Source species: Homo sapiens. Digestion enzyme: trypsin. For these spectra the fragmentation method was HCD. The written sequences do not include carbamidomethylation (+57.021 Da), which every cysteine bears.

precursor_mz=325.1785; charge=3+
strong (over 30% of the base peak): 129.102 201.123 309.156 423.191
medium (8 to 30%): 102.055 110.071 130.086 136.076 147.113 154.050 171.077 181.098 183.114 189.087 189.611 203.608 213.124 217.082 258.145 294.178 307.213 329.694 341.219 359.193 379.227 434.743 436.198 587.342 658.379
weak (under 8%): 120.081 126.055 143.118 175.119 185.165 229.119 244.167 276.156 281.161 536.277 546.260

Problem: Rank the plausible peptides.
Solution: SEVAHRFK (confidence 0.99)

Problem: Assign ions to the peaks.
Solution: 129.102 -> y1-H2O, 189.087 -> a2, 329.694 -> y5^2+, 110.071 -> imm. H, 658.379 -> y5, 147.113 -> y1, 379.227 -> y6^2+, 130.086 -> y1-NH3, 587.342 -> y4, 294.178 -> y2, 217.082 -> b2, 434.743 -> y7-H2O^2+, 102.055 -> imm. E, 120.081 -> imm. F

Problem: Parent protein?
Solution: Albumin (ALB, P02768), residues 29 to 36.

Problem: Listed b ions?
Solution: b2.

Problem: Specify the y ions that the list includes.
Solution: y1, y2, y4, y5 and y6.